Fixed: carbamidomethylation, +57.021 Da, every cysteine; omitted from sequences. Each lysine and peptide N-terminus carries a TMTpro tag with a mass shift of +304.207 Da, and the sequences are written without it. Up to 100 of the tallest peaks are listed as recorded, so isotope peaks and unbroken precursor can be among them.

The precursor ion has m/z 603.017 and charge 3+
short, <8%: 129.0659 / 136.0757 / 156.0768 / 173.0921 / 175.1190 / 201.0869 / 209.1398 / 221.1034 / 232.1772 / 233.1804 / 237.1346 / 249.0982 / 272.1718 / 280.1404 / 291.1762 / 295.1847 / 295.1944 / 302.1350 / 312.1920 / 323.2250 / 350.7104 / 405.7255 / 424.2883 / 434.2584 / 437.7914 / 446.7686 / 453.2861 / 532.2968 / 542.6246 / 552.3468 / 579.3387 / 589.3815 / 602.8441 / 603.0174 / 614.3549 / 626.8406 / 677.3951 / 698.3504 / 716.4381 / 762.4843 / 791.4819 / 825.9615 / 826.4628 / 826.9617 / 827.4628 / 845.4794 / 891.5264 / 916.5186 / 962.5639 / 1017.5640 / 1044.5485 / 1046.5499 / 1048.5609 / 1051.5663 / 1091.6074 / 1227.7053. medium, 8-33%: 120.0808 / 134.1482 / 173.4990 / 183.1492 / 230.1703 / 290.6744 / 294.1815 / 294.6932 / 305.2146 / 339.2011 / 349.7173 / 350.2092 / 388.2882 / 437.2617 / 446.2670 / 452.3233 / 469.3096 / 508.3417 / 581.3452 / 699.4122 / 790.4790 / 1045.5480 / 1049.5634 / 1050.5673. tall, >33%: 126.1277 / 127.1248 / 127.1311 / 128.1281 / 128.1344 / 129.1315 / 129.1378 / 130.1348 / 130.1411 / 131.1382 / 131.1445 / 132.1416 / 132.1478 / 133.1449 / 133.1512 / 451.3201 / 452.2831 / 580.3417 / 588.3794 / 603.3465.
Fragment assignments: {"120.0808": "F immonium", "126.1277": "reporter", "127.1248": "reporter", "127.1311": "reporter", "128.1281": "reporter", "128.1344": "reporter", "129.1315": "reporter", "129.1378": "reporter", "130.1348": "reporter", "130.1411": "reporter", "131.1382": "reporter", "131.1445": "reporter", "132.1416": "reporter", "132.1478": "reporter", "133.1449": "reporter", "133.1512": "reporter", "134.1482": "reporter", "173.0921": "int. TA", "201.0869": "int. AE", "294.1815": "int. PLT-H2O", "294.6932": "y2²⁺", "295.1847": "int. PLT-H2O 13C", "295.1944": "y2²⁺ 13C", "302.1350": "int. TAE", "305.2146": "intact tag", "312.1920": "int. PLT", "339.2011": "int. QPL", "350.2092": "y3-NH3²⁺", "350.7104": "y3-NH3²⁺ 13C", "424.2883": "a1", "451.3201": "y1", "452.2831": "b1", "452.3233": "y1 13C", "453.2861": "b1 13C", "552.3468": "a2", "580.3417": "b2", "581.3452": "b2 13C", "588.3794": "y2", "589.3815": "y2 13C", "603.0174": "p³⁺", "614.3549": "y8²⁺", "677.3951": "b3", "699.4122": "y3-NH3", "716.4381": "y3", "762.4843": "a4", "790.4790": "b4", "791.4819": "b4 13C", "827.4628": "y4-H2O", "845.4794": "y4", "891.5264": "b5", "916.5186": "y5", "962.5639": "b6", "1017.5640": "y6", "1091.6074": "b7", "1227.7053": "y8"}
Best hit: FQPLTAEQHK
P(correct): 99%
Other candidates: none in contention
Elemental formula: C70[13C]14H133N17[15N]4O22
Theoretical neutral mass: 1806.0285 Da
Explained intensity: 79%
Source protein: Transmembrane protein 59-like (Tmem59l, Q5HZE8)
Residues: 288-297
Observed mass: 1806.029 Da
Stretches of unproven order: none

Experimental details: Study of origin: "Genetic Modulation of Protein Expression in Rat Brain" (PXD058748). Sample species: Rattus norvegicus. Sample conditions: material: whole brain. The digestion used trypsin. Fragment spectra were generated by HCD and measured on Orbitrap Fusion.